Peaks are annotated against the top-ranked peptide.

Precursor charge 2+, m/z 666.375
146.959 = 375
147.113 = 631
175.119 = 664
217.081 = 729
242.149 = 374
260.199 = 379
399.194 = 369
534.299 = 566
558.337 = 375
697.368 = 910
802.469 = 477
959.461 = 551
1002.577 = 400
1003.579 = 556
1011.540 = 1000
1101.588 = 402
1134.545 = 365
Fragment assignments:
147.113: y_1
260.199: y_2
802.469: y_7
1002.577: y_9
558.337: y_10^2+
217.081: b_2
959.461: b_9
399.194: b_4-18
Sequence: SELSLKEGDIIK
Conf.: very high, 99%
Modified residues: none | Elemental formula: C58H102N14O21 | Theoretical neutral mass: 1330.7344 Da | Intensity explained: 43% | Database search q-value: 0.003 | Protein: Proto-oncogene vav (Vav1, P27870) | Organism: Mus musculus | Precursor neutral mass: 1330.735 Da

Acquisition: organism=Mus musculus. The protease used was trypsin. For these measurements the instrument was Orbitrap Exploris 480 and fragmentation was done by HCD.